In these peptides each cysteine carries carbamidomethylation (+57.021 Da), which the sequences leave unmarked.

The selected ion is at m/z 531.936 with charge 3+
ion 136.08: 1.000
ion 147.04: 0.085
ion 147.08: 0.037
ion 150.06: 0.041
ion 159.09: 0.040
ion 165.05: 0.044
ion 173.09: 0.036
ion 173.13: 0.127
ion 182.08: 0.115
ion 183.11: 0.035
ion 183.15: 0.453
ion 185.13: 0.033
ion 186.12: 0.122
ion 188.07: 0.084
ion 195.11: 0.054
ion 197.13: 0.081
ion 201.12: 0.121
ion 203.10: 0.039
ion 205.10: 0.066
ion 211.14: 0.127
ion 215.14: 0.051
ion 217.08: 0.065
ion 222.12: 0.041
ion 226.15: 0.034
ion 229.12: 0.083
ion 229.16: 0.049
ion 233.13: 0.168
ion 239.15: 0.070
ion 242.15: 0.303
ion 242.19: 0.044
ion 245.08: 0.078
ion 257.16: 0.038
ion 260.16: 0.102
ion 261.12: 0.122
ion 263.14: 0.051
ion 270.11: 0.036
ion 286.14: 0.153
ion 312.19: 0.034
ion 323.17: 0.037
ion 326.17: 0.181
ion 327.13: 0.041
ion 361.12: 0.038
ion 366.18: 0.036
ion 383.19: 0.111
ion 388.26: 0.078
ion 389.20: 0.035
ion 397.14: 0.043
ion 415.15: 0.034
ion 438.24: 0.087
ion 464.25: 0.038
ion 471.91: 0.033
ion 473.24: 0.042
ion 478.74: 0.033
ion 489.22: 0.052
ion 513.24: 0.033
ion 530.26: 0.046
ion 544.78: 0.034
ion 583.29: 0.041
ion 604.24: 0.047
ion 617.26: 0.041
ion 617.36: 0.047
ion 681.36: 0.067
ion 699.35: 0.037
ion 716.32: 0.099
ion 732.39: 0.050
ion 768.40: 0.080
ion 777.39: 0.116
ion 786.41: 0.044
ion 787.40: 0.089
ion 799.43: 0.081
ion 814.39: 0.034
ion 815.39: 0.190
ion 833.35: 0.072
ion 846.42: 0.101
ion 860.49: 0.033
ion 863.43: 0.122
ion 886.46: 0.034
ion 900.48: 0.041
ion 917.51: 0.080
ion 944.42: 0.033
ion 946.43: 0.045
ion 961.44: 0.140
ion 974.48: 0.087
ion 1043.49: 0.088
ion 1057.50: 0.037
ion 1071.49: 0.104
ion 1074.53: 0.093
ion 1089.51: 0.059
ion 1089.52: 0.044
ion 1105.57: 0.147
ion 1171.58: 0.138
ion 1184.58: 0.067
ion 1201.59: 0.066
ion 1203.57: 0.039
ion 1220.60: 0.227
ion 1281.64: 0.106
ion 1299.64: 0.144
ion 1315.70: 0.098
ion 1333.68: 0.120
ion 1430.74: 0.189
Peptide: YPLDGMGKDTQKQL (prob. 0.99)
PTMs: none | Monoisotopic mass: 1592.7868 Da | Backbone bonds with an ion: 10 of 13 | Residues whose order the peaks leave open: G5-M6, T10-Q11, Q13-L14
Assigned peaks: Imm-Y at 136.08 | y2-H2O at 242.15 | y11 at 1220.60 | y13 at 1430.74 | int(PLD) at 326.17 | a2 at 233.13 | int(LDG) at 286.14 | y10 at 1105.57 | b2 at 261.12 | y12 at 1333.68 | int(PLDG) at 383.19 | y2 at 260.16 | y8 at 917.51 | y3 at 388.26 | y6 at 732.39 | y5 at 617.36 | int(KDTQ) at 473.24 | y8-NH3 at 900.48 | y11-NH3 at 1203.57 | int(DGMG) at 361.12 | y10-NH3²⁺ at 544.78 | y7 at 860.49

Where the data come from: Taxonomy: Caenorhabditis elegans. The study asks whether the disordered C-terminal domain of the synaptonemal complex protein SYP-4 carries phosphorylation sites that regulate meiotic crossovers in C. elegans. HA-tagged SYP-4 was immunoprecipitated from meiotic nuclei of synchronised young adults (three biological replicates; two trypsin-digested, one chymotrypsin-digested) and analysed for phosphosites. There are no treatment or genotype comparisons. Sample conditions: strain: syp-4::ha(ie29); gfp::cosa-1(meIs8); genotype: HA-tagged SYP-4, GFP-tagged COSA-1; material: meiotic nuclei from germline; time: young adult (48 hours after L1); medium: peptone-enriched nematode growth medium with E. coli OP50; treatment: bait: anti-HA antibody (SYP-4::HA); extract: anti-HA immunoprecipitation, in-gel digestion. Enzyme used for proteolysis: chymotrypsin.